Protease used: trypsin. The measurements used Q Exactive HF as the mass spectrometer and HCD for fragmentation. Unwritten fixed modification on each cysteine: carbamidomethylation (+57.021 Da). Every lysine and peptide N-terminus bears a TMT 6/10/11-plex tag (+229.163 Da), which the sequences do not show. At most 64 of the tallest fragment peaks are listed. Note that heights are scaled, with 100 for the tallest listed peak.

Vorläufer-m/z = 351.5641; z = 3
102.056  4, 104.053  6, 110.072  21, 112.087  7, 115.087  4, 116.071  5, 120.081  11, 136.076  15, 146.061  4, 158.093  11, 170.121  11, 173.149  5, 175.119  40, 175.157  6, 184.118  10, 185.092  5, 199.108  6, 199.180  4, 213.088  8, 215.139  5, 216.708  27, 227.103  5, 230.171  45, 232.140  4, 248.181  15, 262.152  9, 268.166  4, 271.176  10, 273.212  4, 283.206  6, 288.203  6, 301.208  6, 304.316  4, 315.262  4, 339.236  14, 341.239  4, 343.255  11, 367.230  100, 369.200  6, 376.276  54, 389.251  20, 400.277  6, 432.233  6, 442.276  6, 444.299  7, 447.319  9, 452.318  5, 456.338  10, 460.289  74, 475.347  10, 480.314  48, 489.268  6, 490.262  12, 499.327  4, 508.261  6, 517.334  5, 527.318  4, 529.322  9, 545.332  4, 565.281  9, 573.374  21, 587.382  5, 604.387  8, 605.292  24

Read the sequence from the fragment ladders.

From precursor m/z 351.5641 and charge 3+, the neutral mass comes to 1051.670 Da.

Beginning at water plus a proton (19.018), read the y ions from the C-terminus:
y1 175.119: +156.101 = R
y2 288.203: +113.084 = L/I
y3 389.251: +101.048 = T
y4 460.289: +71.038 = A
y5 573.374: +113.085 = L/I
From the final y ion to the full peptide (MH+): 479.30 = maybe H + L/I, after taking off the terminal +229.16; order not shown

b ions in order from the N-terminus, measured from a proton (1.007):
b1 367.230: +366.223 = H with the terminal +229.16
b2 480.314: +113.084 = L/I

With a calculated mass of 1051.671 Da, HLLATLR is the matched peptide. Caveat: nothing in these steps tells L from I.

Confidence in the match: high, 99%
Identified fragments:
* 110.072 = imm. H
* 112.087 = imm. R-NH3
* 158.093 = y(1)-NH3
* 175.119 = y(1)
* 184.118 = b(1)++
* 215.139 = int. TL
* 230.171 = cleaved tag
* 271.176 = y(2)-NH3
* 288.203 = y(2)
* 339.236 = a(1)
* 367.230 = b(1)
* 389.251 = y(3)
* 442.276 = y(4)-H2O
* 452.318 = a(2)
* 460.289 = y(4)
* 480.314 = b(2)
* 573.374 = y(5)